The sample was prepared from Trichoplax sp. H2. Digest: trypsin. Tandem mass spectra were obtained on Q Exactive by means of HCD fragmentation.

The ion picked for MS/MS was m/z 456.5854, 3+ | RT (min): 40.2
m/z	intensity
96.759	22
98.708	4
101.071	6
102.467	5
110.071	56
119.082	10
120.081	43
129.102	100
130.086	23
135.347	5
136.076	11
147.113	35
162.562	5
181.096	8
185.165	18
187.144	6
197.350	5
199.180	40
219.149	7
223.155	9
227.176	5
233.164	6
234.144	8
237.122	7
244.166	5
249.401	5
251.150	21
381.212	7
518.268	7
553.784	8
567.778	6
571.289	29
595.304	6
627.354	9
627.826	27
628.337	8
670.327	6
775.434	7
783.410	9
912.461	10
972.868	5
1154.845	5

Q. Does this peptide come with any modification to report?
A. No, nothing to report.

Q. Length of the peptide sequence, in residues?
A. Its length is 11 residues.

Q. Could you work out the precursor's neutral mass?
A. That works out to 1366.734 Da: (m/z − 1.00728) × 3.

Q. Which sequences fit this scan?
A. ILTQHKEHFSK (0.99)

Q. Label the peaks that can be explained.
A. 147.113: y1, 234.144: y2, 381.212: y3, 518.268: y4, 912.461: y7, 571.289: y9 2+, 627.826: y10 2+, 227.176: b2, 129.102: y1-H2O, 130.086: y1-NH3, 199.180: a2, 101.071: imm(Q), 110.071: imm(H), 120.081: imm(F)